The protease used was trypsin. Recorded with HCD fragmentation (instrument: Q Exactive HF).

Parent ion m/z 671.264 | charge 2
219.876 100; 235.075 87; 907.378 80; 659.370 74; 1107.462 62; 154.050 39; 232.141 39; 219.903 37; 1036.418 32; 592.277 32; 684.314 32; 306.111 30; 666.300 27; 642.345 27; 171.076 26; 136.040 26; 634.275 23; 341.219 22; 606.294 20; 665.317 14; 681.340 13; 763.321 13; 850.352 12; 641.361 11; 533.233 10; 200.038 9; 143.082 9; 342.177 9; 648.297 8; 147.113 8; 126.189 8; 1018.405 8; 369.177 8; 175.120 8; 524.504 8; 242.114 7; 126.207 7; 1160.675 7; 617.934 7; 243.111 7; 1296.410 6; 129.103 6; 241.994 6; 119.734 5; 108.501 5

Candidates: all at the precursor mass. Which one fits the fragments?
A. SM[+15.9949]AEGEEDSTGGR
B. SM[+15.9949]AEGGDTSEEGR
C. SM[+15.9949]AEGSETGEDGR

C; SM[+15.9949]AEGSETGEDGR.

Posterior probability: 99%
Fragment ions:
235.075 b2
907.378 y9
1107.462 y11
232.141 y2
1036.418 y10
306.111 b3
171.076 b2-CH4SO
634.275 y6
763.321 y7
850.352 y8
533.233 y5
1018.405 y10-H2O
175.120 y1
242.114 b3-CH4SO